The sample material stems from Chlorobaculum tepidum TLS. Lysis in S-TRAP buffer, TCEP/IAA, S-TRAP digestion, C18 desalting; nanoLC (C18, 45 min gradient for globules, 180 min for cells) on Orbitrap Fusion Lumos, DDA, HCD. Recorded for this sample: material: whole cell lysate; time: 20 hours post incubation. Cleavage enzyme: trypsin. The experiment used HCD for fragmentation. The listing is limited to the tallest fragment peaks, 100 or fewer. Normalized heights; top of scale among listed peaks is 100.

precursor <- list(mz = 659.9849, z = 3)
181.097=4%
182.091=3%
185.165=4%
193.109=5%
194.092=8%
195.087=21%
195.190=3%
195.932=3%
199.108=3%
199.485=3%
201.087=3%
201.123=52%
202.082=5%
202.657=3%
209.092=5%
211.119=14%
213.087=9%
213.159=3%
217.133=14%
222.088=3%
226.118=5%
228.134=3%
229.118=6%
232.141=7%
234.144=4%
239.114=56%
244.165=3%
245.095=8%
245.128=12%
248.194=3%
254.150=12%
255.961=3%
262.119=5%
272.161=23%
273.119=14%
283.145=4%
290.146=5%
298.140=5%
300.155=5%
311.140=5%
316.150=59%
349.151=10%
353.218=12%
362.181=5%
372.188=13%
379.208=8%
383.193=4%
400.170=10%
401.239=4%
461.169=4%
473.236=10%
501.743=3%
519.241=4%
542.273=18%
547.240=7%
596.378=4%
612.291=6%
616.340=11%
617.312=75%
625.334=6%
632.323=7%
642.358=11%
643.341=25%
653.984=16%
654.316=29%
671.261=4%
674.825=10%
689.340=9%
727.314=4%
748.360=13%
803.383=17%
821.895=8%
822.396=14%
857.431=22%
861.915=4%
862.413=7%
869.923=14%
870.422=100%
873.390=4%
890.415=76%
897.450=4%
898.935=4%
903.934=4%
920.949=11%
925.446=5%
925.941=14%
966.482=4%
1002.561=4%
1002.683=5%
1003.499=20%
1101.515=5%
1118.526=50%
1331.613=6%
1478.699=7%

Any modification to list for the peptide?
The answer is yes: deamidation on N6.

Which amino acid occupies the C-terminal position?
Arginine (R).

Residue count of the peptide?
A total of 15 residues.

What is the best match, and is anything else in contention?
HTPFFN(deam)GYRPQFYFR
Reliability: 99%

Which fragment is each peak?
870.422 y13^2, 617.312 y9^2, 239.114 b2, 654.316 p-17^3, 857.431 y6, 653.984 p-18^3, 211.119 a2, 822.396 y12^2 isotope, 748.360 y11^2, 920.949 y14^2, 674.825 y10^2, 821.895 y12^2, 862.413 y13-17^2 isotope, 1478.699 y11-17, 632.323 y4, 612.291 b5-18, 1331.613 y10-17, 861.915 y13-17^2, 727.314 b6-18

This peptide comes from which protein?
Elongation factor Tu (tuf, Q8KAH0), residues 319 to 333.

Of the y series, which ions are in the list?
y4, y6, y9, y10, y11, y12, y13 and y14.